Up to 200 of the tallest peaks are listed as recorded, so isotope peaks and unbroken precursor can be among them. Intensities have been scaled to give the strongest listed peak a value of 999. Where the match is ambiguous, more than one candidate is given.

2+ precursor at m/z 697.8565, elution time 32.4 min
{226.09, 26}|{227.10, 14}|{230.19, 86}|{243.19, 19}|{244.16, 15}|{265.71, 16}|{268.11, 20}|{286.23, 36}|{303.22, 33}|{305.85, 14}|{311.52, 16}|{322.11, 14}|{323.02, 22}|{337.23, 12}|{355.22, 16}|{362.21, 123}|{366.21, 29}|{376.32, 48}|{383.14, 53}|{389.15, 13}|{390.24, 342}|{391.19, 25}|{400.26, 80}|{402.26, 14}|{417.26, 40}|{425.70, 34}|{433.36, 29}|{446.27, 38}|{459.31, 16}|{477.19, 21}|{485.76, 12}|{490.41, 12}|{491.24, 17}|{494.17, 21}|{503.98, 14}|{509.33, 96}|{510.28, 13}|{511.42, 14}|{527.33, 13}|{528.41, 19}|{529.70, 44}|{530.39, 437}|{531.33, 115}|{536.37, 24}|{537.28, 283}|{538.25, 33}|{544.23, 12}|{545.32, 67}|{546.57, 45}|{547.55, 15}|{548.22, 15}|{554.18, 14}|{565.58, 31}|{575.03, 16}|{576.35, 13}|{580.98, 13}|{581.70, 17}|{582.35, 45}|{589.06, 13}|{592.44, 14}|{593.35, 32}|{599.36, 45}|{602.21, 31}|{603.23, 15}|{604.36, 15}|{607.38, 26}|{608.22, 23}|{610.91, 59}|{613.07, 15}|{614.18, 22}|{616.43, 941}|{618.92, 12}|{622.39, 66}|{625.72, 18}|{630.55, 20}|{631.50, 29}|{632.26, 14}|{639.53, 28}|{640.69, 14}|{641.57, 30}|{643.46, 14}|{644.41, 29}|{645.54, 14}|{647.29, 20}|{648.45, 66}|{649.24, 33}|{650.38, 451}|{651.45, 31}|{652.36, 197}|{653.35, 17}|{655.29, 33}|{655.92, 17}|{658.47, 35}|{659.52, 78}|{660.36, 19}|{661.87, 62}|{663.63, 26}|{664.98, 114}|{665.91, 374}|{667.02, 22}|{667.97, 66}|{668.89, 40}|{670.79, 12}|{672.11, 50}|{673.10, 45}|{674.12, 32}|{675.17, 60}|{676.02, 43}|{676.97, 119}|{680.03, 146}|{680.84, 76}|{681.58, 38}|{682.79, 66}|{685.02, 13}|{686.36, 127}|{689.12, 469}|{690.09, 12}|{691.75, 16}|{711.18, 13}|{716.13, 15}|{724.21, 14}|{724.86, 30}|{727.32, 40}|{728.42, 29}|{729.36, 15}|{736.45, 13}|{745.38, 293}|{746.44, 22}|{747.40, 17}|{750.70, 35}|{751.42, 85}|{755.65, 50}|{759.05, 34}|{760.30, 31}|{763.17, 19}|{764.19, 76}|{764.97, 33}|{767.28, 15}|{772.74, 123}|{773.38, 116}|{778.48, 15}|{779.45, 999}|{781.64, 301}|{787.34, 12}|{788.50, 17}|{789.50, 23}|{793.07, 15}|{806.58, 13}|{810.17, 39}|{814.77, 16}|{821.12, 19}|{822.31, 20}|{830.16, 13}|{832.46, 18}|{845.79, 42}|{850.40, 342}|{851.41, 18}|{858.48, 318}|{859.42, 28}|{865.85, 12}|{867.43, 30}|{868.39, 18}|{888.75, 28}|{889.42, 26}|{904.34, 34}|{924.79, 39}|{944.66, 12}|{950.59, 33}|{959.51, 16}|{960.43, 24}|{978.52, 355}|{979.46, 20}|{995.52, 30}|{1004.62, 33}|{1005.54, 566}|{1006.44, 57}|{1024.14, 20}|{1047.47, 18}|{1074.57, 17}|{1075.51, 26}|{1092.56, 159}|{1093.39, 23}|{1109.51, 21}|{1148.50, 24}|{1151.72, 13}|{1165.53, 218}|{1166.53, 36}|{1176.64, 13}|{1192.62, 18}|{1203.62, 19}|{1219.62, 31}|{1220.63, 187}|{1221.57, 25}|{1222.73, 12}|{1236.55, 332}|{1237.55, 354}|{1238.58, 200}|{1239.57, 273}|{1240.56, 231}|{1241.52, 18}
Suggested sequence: [TMT6plex]-C[Carbamidomethyl]FIEAQNQR, confident
Formula: C56[13C]4H96N17[15N]O18S; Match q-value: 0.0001; Protein: Tumor necrosis factor alpha-induced protein 3 (TNFAIP3, P21580); Taxon: Homo sapiens; Observed mass: 1393.698 Da; Order taken from the database: none
Identified fragments:
* 303.22 = y2
* 362.21 = a1
* 390.24 = b1
* 391.19 = b1 isotope
* 400.26 = y3-NH3
* 417.26 = y3
* 509.33 = a2
* 537.28 = b2
* 538.25 = b2 isotope
* 545.32 = y4
* 599.36 = y5-NH3
* 616.43 = y5
* 622.39 = a3
* 650.38 = b3
* 651.45 = b3 isotope
* 689.12 = p-H2O 2+
* 745.38 = y6
* 746.44 = y6 isotope
* 751.42 = a4
* 779.45 = b4
* 850.40 = b5
* 851.41 = b5 isotope
* 858.48 = y7
* 859.42 = y7 isotope
* 978.52 = b6
* 979.46 = b6 isotope
* 1005.54 = y8
* 1006.44 = y8 isotope
* 1075.51 = b7-NH3
* 1092.56 = b7
* 1093.39 = b7 isotope
* 1220.63 = b8
* 1221.57 = b8 isotope

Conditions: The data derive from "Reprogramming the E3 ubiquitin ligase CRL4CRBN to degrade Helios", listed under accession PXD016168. Species of origin: Homo sapiens. Cleaved with trypsin. Measured on Orbitrap Fusion Lumos (CID). Low-resolution MS/MS; allow 0.5 m/z on fragment masses.